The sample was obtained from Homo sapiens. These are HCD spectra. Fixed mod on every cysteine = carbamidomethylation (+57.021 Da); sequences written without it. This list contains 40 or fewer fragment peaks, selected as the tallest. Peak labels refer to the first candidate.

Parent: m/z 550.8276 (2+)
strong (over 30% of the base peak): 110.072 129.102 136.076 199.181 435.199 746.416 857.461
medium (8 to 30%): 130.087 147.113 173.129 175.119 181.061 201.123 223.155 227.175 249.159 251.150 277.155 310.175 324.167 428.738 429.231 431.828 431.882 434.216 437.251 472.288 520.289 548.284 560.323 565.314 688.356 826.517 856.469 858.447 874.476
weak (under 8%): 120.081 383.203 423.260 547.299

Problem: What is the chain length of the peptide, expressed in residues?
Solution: Number of residues: 9.

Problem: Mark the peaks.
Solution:
147.113 → y1+
310.175 → y2+
423.260 → y3+
560.323 → y4+
746.416 → y6+
874.476 → y7+
227.175 → b2+
129.102 → y1-H2O+
130.087 → y1-NH3+
856.469 → y7-H2O+
857.461 → y7-NH3+
428.738 → y7-H2O++
429.231 → y7-NH3++
199.181 → a2+
223.155 → internal-HI-CO
249.159 → internal-IY-CO
251.150 → internal-HI
277.155 → internal-IY
324.167 → internal-SVH
437.251 → internal-SVHI
110.072 → H immonium
136.076 → Y immonium

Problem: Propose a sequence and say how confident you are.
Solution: LLQSVHIYK
Conf.: firm
Next best: none close

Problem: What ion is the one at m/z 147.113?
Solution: m/z 147.113 represents y1+, namely the last residue (K), charge 1+.

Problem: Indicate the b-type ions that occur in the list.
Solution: b2.

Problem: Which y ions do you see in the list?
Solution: y1, y2, y3, y4, y6 and y7.